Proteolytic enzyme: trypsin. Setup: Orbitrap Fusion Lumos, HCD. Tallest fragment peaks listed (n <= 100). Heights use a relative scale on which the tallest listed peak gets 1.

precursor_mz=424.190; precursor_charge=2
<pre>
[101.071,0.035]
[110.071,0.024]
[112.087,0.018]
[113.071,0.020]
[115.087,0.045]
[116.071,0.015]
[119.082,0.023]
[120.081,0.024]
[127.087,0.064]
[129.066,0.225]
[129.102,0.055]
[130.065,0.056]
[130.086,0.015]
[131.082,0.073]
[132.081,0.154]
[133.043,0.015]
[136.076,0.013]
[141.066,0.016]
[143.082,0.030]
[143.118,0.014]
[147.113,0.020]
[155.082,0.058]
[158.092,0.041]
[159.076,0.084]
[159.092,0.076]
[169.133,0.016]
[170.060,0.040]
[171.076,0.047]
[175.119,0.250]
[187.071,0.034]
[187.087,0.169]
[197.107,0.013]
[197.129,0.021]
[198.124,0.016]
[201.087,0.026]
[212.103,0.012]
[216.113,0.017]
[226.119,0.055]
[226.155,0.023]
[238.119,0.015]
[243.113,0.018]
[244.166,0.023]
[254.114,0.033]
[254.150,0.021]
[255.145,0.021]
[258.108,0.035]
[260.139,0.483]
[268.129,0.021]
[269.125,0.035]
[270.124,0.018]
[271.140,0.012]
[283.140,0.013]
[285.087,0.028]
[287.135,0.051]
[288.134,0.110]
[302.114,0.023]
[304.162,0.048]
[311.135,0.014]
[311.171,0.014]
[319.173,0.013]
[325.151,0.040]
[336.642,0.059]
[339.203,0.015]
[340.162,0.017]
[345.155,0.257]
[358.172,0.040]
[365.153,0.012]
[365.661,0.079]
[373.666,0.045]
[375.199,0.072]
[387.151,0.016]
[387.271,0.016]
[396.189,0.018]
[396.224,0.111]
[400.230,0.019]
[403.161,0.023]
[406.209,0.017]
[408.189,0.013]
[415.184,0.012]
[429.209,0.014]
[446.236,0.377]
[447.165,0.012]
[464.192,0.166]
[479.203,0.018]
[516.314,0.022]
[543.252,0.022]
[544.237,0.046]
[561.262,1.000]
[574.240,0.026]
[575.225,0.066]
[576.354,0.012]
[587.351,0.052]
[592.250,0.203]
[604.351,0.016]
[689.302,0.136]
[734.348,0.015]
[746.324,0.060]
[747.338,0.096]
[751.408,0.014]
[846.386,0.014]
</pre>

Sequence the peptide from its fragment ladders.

Since the precursor at m/z 424.190 has charge 2+, its neutral mass is 846.365 Da.

y series, read from the C-terminus, starting from water plus a proton (19.018):
y1 175.119: +156.101 = R
y2 304.162: +129.043 = E
y3 464.192: +160.030 = C(+57.02)
y4 592.250: +128.058 = Q
y5 689.302: +97.052 = P
y6 746.324: +57.022 = G
How far from the last y ion to MH+? 101.05 = T

The match is the peptide TGPQC[+57.0215]ER. Its calculated mass is 846.365 Da.

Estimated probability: 99%
Peak assignments: 175.12: y1 | 304.16: y2 | 464.19: y3 | 592.25: y4 | 689.30: y5 | 345.16: y5(2+) | 746.32: y6 | 373.67: y6(2+) | 159.08: b2 | 158.09: y1-NH3 | 287.14: y2-NH3 | 447.17: y3-NH3 | 574.24: y4-H2O | 575.23: y4-NH3 | 336.64: y5-NH3(2+) | 365.15: y6-NH3(2+) | 141.07: b2-H2O | 238.12: b3-H2O | 131.08: a2 | 415.18: prec-H2O(2+) | 283.14: internal GPQ | 101.07: Q immonium | 112.09: R-NH3 immonium | 133.04: C(cam) immonium